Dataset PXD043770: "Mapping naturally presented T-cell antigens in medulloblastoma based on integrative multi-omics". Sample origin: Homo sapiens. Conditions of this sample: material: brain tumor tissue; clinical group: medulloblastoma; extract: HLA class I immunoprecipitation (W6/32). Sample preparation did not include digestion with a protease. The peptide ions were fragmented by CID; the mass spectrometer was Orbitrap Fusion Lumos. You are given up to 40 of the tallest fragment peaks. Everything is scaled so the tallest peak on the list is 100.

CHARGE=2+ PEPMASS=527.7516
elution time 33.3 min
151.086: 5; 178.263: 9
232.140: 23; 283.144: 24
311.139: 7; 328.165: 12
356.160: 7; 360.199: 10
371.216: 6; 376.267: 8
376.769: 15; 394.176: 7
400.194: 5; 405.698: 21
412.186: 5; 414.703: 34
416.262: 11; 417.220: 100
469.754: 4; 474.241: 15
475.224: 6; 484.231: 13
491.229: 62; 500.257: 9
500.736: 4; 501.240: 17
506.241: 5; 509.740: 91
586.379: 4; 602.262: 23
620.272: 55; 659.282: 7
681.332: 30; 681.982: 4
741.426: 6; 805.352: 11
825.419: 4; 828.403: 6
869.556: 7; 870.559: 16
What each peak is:
| m/z | ion |
|---|---|
| 232.140 | y2 |
| 283.144 | internal FY-CO |
| 311.139 | internal FY |
| 356.160 | b3-H2O |
| 360.199 | y3 |
| 394.176 | internal FYT-H2O |
| 400.194 | y4-NH3 |
| 405.698 | y7-H2O²⁺ |
| 412.186 | internal FYT |
| 414.703 | y7²⁺ |
| 417.220 | y4 |
| 500.257 | y5-H2O |
| 501.240 | y5-NH3 |
| 620.272 | b5-H2O |
| 681.332 | y6 |
| 805.352 | b7-H2O |
| 828.403 | y7 |
Likeliest peptide: EPFYTGQGR (99%)
Modifications: none; Formula: C47H67N13O15; Precursor error: +0.7 ppm; Intensity explained: 52%; Bonds covered: 5 of 8; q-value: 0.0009; Source protein: Nuclear factor 1 A-type (NFIA, Q12857); Location: 291-299; Organism: Homo sapiens